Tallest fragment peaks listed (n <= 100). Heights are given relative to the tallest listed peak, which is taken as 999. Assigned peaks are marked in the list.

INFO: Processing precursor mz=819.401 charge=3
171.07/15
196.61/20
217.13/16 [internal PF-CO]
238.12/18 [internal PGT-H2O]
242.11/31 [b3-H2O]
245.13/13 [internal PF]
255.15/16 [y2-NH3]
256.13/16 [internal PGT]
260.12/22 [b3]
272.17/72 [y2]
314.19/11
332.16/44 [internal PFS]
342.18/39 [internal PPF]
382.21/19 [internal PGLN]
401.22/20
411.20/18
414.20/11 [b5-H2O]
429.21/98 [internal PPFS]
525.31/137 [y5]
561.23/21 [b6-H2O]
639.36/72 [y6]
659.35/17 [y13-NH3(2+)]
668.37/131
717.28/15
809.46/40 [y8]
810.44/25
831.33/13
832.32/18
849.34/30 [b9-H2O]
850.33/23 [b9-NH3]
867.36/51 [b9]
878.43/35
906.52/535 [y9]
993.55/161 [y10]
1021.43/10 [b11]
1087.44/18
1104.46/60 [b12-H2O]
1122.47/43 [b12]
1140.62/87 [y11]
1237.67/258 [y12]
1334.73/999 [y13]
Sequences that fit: {"TSAATM(+15.99)SSNPGTPPFSPGLNPGVPR": "99%"}
Mods: oxidation on M6 | Intensity explained: 90% | Bonds covered: 12 of 24 | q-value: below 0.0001 | Species: Sordaria macrospora

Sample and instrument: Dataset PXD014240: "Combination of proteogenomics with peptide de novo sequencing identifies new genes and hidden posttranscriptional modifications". The sample was prepared from Sordaria macrospora. Sample conditions: strain: R19027 (wild type); genotype: wild type; genome: PRJNA391581; material: mycelium; time: 7 days; medium: BMM liquid medium; method: trypsin digestion, pH 8. The digestion used trypsin.